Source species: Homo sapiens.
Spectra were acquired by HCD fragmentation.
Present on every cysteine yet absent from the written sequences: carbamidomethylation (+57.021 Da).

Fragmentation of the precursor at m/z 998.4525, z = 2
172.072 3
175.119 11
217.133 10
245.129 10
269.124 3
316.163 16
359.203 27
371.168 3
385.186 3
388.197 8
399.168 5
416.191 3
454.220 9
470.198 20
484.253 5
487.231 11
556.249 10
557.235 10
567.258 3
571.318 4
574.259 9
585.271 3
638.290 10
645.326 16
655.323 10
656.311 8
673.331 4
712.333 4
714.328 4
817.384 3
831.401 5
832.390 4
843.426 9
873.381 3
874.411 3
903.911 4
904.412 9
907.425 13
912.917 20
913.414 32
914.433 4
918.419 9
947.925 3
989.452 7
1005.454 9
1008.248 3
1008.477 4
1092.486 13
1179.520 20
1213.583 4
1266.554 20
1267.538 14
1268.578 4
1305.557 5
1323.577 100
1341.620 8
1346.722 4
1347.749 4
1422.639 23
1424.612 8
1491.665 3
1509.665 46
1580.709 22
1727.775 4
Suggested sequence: GNPFASVGSSSSSGEGTQPSR (prob. 99%)
Modified residues: none
Elemental formula: C80H126N26O34
Calculated monoisotopic mass: 1994.8930 Da
Precursor mass error: -1.3 ppm
Explained intensity: 72%
Backbone bonds with an ion: 15 of 20
Precursor neutral mass: 1994.890 Da
Peak assignments: 1323.577 = y(14), 913.414 = y(19)++ M+1, 359.203 = y(3), 1422.639 = y(15), 1580.709 = y(17), 1179.520 = y(12), 1266.554 = y(13), 912.917 = y(19)++, 470.198 = b(5)-NH3, 645.326 = y(6), 316.163 = int. PFA, 1092.486 = y(11), 175.119 = y(1), 487.231 = b(5), 557.235 = b(6)-NH3, 655.323 = b(7)-H2O, 245.129 = y(2)-NH3, 556.249 = b(6)-H2O, 1005.454 = y(10), 904.412 = b(10), 918.419 = y(9), 574.259 = b(6), 388.197 = a(4), 656.311 = b(7)-NH3, 989.452 = precursor-H2O++, 399.168 = b(4)-NH3, 1305.557 = y(14)-H2O, 831.401 = y(8), 903.911 = y(19)-H2O++, 673.331 = b(7), 1727.775 = y(18), 712.333 = b(8)-H2O, 172.072 = b(2), 817.384 = b(9), 269.124 = b(3), 416.191 = b(4), 1491.665 = y(16)-H2O